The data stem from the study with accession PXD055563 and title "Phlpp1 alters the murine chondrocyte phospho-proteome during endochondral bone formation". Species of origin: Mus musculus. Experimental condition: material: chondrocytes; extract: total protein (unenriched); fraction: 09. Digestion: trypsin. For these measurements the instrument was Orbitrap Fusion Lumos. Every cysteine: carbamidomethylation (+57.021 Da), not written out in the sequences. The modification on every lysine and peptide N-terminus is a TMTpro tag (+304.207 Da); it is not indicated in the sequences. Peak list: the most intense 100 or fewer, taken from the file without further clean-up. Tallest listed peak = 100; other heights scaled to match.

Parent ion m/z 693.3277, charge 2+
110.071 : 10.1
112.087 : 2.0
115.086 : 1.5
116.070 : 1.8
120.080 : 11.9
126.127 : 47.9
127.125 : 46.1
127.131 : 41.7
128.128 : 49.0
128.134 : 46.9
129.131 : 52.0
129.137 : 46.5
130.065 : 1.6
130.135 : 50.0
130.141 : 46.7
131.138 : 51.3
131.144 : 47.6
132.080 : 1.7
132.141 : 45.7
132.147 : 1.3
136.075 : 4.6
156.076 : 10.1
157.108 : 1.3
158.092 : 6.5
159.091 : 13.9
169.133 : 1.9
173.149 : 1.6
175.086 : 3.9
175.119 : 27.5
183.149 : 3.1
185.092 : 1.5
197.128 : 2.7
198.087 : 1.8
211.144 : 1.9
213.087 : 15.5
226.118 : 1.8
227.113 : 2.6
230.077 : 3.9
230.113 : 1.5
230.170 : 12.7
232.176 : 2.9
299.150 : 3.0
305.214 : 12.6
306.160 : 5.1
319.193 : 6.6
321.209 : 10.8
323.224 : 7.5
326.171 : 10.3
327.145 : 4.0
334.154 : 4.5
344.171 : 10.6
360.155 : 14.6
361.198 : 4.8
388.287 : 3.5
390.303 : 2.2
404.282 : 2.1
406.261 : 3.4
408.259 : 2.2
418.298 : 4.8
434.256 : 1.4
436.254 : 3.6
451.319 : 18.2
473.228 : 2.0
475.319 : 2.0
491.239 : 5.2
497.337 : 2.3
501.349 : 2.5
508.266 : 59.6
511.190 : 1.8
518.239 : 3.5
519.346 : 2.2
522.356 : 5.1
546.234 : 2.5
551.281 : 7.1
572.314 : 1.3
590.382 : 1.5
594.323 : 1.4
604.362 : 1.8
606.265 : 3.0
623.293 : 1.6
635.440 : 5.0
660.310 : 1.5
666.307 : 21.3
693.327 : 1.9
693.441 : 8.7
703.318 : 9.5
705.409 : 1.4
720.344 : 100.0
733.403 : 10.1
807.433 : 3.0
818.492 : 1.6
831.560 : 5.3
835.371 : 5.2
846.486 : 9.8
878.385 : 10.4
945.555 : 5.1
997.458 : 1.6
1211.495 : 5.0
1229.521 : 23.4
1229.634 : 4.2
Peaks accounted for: y1 at 175.119; y2 at 361.198; y3 at 508.266; y4 at 623.293; y5 at 720.344; y6 at 835.371; b1 at 436.254; b2 at 551.281; b3 at 666.307; b5 at 878.385; y1-H2O at 157.108; y1-NH3 at 158.092; y2-NH3 at 344.171; y3-NH3 at 491.239; y4-NH3 at 606.265; y5-NH3 at 703.318; a1 at 408.259; parent++ at 693.327; internal DP-CO at 185.092; internal DP at 213.087; internal FW-CO at 306.160; internal FW at 334.154; internal PDF at 360.155; internal PDFW at 546.234; imm. R-NH3 at 112.087; imm. F at 120.080; imm. W at 159.091; whole tag at 305.214; reporter at 126.127; reporter at 127.125; reporter at 127.131; reporter at 128.128; reporter at 128.134; reporter at 129.131; reporter at 129.137; reporter at 130.135; reporter at 130.141; reporter at 131.138; reporter at 131.144; reporter at 132.141; reporter at 132.147
ID: MDDPDFWR (firm, 99%)
Chemical formula: C56[13C]7H89N13[15N]2O18S; Calculated mass: 1384.6406 Da; Bond coverage: 7 of 7; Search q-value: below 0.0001; Protein match: Ribosome biogenesis protein BOP1 (Bop1, P97452); Residues: 162-169; Organism: Mus musculus; Measured neutral mass: 1384.641 Da